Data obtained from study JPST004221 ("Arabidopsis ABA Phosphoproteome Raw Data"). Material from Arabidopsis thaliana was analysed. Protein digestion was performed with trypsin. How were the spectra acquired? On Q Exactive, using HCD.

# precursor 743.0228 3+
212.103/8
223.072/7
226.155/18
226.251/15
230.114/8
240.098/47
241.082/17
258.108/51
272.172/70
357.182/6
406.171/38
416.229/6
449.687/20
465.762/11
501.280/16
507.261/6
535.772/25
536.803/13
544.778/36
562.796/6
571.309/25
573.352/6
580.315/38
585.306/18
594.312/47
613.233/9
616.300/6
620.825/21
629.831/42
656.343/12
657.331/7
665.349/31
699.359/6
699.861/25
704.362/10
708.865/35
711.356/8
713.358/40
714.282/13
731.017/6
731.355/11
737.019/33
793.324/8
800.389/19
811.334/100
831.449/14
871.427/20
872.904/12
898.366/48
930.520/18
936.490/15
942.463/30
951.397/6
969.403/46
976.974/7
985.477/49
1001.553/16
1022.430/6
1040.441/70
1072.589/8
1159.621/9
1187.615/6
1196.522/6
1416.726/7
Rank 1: EQPKPHLSNGVAASPTSSS[Phospho]PR (0.90); EQPKPHLSNGVAASPTS[Phospho]SSPR (0.05); EQPKPHLSNGVAASPTSS[Phospho]SPR (0.05)
The fragments leave the site open.
Elemental formula: C90H148N29O35P | Error: +1.6 ppm | Explained intensity: 85% | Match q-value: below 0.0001 | Precursor neutral mass: 2226.047 Da | Order not shown by the fragments: E1-Q2, P3-K4, H6-N9, S17-S19, P20-R21
Interpreted peaks under the best match: [(811.334, "y7"), (1040.441, "y10"), (272.172, "y2"), (258.108, "b2"), (985.477, "y19²⁺"), (898.366, "y8"), (240.098, "b2-H2O"), (594.312, "b11²⁺"), (969.403, "y9"), (629.831, "b12²⁺"), (713.358, "y7-H3PO4"), (580.315, "b5"), (406.171, "y7²⁺"), (544.778, "b10²⁺"), (708.865, "b14²⁺"), (737.019, "precursor-H2O³⁺"), (665.349, "b13²⁺"), (942.463, "y10-H3PO4"), (699.861, "b14-H2O²⁺"), (535.772, "b10-H2O²⁺"), (620.825, "b12-H2O²⁺"), (449.687, "y8²⁺"), (871.427, "y9-H3PO4"), (800.389, "y8-H3PO4"), (585.306, "b11-H2O²⁺"), (226.155, "int(PK)"), (241.082, "b2-NH3"), (936.490, "y19-H3PO4²⁺"), (714.282, "y6"), (872.904, "y17²⁺"), (656.343, "b13-H2O²⁺"), (613.233, "y5"), (1159.621, "a11"), (230.114, "a2"), (793.324, "y7-H2O"), (1416.726, "b14"), (976.974, "y19-NH3²⁺"), (1022.430, "y10-H2O"), (1187.615, "b11"), (699.359, "b6-H2O"), (507.261, "b9-H2O²⁺"), (951.397, "y9-H2O"), (616.300, "y6-H3PO4"), (1196.522, "y12"), (573.352, "int(PKPHL)"), (357.182, "y7-H3PO4²⁺")]